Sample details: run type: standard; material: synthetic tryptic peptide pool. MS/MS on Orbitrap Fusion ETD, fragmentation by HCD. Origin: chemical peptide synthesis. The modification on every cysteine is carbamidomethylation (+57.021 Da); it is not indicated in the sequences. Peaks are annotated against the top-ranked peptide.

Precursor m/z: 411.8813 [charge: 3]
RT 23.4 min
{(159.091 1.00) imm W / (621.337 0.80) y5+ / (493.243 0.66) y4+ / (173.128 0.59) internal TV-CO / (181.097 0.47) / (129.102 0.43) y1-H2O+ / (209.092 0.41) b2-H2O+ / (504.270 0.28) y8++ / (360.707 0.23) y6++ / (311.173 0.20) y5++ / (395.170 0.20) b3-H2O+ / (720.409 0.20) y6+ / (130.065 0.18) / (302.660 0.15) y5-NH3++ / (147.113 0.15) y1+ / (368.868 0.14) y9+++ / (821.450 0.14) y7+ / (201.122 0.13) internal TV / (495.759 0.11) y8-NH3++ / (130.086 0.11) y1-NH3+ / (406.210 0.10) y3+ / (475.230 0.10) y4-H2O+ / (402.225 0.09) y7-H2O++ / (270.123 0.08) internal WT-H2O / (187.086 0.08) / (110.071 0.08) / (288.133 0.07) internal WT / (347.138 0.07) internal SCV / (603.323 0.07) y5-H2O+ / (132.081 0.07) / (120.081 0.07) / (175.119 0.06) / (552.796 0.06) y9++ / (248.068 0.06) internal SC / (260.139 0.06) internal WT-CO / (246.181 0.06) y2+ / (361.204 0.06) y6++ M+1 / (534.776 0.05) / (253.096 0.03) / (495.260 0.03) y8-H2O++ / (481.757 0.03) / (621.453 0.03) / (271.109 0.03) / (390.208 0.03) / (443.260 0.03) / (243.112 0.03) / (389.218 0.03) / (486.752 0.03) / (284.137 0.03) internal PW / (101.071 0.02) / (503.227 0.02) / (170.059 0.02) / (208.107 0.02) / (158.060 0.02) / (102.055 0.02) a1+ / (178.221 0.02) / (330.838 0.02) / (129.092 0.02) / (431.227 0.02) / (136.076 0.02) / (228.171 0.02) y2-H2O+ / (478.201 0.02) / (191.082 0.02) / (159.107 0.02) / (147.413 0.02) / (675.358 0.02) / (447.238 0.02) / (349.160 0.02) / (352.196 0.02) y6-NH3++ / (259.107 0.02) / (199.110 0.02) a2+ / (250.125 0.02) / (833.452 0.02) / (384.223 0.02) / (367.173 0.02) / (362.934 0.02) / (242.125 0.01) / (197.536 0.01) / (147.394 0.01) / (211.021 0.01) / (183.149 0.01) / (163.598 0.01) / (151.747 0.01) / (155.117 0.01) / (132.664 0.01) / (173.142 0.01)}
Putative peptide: EPWTVKSCVK
Confidence: 99%
Mods: only the fixed ones
Molecular formula: C55H88N14O16S
Calculated monoisotopic mass: 1232.6223 Da
Precursor mass error: -0.2 ppm
Explained intensity: 78%
Bonds covered: 9 of 9
Measured neutral mass: 1232.622 Da